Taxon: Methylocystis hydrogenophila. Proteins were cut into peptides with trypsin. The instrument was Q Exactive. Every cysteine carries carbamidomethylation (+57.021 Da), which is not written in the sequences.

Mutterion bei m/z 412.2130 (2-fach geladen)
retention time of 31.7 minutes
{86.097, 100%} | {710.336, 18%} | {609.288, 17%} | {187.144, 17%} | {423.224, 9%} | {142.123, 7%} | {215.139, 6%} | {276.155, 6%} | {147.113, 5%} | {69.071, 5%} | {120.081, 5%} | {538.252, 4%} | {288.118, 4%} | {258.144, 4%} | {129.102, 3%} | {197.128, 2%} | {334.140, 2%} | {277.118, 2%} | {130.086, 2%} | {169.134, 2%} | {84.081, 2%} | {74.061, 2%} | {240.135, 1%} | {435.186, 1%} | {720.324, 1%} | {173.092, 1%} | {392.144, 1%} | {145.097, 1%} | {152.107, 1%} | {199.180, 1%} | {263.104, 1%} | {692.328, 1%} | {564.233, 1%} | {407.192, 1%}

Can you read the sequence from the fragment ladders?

The precursor m/z of 412.2130 at charge 2+ translates to a neutral mass of 822.411 Da.

Start at 19.018 (water plus a proton) and follow the y series from the C-terminus:
y1 147.113: +128.095 = K
y2 276.155: +129.042 = E
y3 423.224: +147.069 = F
y4 538.252: +115.028 = D
y5 609.288: +71.036 = A
y6 710.336: +101.048 = T
MH+ exceeds the last y ion by 113.08, corresponding to L/I

The peptide assignment is ITADFEK, for which the calculated mass is 822.412 Da. The ladders do not distinguish L from I.

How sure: 99%
What each peak is:
immonium L/I: 86.10
y6: 710.34
y5: 609.29
a2: 187.14
y3: 423.22
b2: 215.14
y2: 276.16
y1: 147.11
immonium F: 120.08
y4: 538.25
internal TAD: 288.12
y2-18: 258.14
y1-18: 129.10
b2-18: 197.13
internal ADF: 334.14
internal FE: 277.12
y1-17: 130.09
immonium K-17: 84.08
immonium T: 74.06
internal TADF: 435.19
internal TA: 173.09
internal DFE: 392.14
internal TA-28: 145.10
internal DF: 263.10
y6-18: 692.33